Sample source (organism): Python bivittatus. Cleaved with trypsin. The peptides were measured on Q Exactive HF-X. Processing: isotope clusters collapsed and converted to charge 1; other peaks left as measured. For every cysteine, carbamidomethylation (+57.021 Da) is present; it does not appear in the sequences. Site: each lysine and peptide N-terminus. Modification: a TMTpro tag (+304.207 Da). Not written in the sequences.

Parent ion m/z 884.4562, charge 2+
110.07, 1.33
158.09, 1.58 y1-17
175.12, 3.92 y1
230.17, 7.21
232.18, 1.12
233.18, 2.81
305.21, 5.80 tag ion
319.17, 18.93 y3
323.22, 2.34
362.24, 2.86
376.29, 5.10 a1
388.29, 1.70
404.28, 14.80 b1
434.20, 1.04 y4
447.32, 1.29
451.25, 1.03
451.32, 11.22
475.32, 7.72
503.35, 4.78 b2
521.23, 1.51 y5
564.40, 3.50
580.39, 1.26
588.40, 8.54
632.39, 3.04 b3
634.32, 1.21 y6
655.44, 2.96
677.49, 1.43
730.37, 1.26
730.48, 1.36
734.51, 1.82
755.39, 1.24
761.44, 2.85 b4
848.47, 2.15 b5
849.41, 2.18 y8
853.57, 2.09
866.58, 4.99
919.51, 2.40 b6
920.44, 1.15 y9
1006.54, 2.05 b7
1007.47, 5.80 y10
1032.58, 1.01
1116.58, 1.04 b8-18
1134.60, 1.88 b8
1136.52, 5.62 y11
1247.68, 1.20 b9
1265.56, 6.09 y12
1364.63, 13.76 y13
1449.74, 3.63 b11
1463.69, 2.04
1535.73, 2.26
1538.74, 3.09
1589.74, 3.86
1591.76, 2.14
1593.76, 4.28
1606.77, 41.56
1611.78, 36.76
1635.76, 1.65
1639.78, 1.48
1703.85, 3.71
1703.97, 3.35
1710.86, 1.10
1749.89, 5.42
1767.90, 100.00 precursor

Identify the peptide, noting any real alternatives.
VVEESASQLSDSGR (very strong)